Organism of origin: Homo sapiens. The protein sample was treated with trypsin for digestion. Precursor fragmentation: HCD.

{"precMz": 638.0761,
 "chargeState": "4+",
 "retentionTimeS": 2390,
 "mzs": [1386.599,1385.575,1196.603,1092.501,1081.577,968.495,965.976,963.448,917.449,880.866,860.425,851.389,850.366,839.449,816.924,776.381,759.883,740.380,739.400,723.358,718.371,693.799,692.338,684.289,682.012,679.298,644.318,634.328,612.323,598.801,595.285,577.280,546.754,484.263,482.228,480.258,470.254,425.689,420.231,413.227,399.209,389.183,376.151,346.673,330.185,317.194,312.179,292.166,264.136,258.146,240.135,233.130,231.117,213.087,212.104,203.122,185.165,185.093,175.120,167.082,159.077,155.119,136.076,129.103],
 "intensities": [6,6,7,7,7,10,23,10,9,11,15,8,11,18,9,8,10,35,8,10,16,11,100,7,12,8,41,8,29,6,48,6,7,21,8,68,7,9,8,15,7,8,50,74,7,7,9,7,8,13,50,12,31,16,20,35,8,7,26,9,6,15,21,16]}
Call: ASVMVLPNSNTPAADLEVQQATHR
How sure: 99%
Other contenders: none close
Calculated mass: 2548.2704 Da
Precursor mass error: +1.9 ppm
Bonds covered: 15 of 23
Protein: Ataxin-1 (ATXN1, P54253)
Location: 380-403
Taxon: Homo sapiens
Order not shown by the fragments: A1-S2, V5-T11, P12-A13
Ions assigned: b2 = 159.077, y1 = 175.120, b3-H2O = 240.135, b3 = 258.146, y2 = 312.179, internal VMV = 330.185, b4 = 389.183, y3 = 413.227, y7++ = 420.231, y4 = 484.263, y10++ = 598.801, y5 = 612.323, y11++ = 634.328, y13++ = 718.371, y6-NH3 = 723.358, y6 = 740.380, y14-H2O++ = 759.883, y7 = 839.449, y16-H2O++ = 860.425, y17-H2O++ = 917.449, y18-H2O++ = 965.976, y8 = 968.495, y9 = 1081.577, y10 = 1196.603